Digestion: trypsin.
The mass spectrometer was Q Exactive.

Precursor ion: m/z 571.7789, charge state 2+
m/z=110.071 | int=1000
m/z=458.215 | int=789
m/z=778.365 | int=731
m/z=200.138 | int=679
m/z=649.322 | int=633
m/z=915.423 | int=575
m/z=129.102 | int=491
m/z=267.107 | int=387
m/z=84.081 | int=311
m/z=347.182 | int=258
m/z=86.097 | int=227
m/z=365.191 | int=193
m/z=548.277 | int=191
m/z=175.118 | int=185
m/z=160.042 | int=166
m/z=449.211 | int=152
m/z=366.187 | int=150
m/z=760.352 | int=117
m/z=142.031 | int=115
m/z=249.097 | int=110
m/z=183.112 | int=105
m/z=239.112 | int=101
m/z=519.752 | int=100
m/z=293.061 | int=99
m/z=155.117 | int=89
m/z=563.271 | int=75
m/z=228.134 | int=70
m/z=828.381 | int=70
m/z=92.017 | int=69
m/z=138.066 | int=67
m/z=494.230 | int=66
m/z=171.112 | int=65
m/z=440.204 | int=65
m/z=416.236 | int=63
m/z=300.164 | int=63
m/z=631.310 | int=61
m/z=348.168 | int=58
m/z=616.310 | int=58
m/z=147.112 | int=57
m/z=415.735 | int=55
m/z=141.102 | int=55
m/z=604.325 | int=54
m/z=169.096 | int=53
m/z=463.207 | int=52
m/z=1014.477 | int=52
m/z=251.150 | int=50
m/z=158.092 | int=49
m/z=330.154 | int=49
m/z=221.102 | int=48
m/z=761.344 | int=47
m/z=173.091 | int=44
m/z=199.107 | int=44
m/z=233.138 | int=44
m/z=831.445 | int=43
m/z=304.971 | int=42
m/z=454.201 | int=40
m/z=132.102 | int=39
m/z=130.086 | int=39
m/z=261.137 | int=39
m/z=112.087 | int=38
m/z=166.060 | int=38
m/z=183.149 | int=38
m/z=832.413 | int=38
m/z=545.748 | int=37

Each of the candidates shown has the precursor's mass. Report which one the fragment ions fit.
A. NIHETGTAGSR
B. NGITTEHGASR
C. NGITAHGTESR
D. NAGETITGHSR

NIHETGTAGSR, choice A. Matched b and y ions by option: 9 for A, 1 for B, 1 for C and 1 for D.

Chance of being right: 0.99
Ions assigned: y1 (175.118), y6 (548.277), y7 (649.322), y8 (778.365), y9 (915.423), y9++ (458.215), b2 (228.134), b3 (365.191), b4 (494.230), y1-NH3 (158.092), y7-H2O (631.310), y8-H2O (760.352), y8-NH3 (761.344), y9-H2O++ (449.211), b3-H2O (347.182), b3-NH3 (348.168), a2 (200.138), internal-TA (173.091), internal-HE-CO (239.112), internal-HE-H2O (249.097), internal-IH (251.150), internal-HE (267.107), immonium L/I (86.097), immonium H (110.071), immonium R-NH3 (112.087)